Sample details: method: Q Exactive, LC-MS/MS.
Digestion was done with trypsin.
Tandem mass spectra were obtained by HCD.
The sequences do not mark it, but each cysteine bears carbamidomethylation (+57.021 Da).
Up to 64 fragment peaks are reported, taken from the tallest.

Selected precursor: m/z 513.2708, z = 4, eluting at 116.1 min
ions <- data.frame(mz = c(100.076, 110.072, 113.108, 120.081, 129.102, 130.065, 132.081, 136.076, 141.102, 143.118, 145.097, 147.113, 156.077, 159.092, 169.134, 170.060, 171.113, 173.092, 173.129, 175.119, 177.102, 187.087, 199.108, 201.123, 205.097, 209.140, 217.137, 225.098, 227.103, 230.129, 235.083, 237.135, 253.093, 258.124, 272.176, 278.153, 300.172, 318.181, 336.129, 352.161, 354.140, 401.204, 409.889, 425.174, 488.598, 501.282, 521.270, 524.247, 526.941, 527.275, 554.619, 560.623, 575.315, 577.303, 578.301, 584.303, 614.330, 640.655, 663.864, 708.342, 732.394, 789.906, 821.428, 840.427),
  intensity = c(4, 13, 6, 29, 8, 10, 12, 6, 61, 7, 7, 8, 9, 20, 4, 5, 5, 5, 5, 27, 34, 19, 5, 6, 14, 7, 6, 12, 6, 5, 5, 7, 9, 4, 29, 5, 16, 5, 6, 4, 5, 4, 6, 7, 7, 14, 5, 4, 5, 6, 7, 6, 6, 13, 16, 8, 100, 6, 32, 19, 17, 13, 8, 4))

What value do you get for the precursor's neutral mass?
2049.054 Da. Working: subtract the proton mass 1.00728 from the m/z, then multiply by 4.

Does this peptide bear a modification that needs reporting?
Yes, record deamidation on N5.

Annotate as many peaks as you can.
{"175.119": "y1 +R", "501.282": "y8²⁺", "614.330": "y10²⁺ +PE", "409.889": "y10³⁺", "663.864": "y11²⁺ +V", "732.394": "y12²⁺ +H", "488.598": "y12³⁺", "789.906": "y13²⁺ +N[Deamidated]", "526.941": "y13³⁺", "840.427": "y14²⁺ +T", "560.623": "y14³⁺", "584.303": "y15³⁺ +A", "300.172": "b2 +LW", "272.176": "a2", "145.097": "AT-CO internal", "171.113": "PT-CO internal", "173.092": "AT internal", "199.108": "PT internal", "209.140": "HV-CO internal", "225.098": "N[Deamidated]H-CO internal", "227.103": "PE internal", "230.129": "WA-CO internal", "237.135": "HV internal", "253.093": "N[Deamidated]H internal", "258.124": "WA internal", "336.129": "TN[Deamidated]H-H2O internal", "352.161": "N[Deamidated]HV internal", "354.140": "TN[Deamidated]H internal", "110.072": "imm. H", "159.092": "imm. W", "527.275": "y13³⁺ 13C"}

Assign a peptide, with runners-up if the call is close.
1. LWATN[Deamidated]HVPEMVRPTLER (0.99)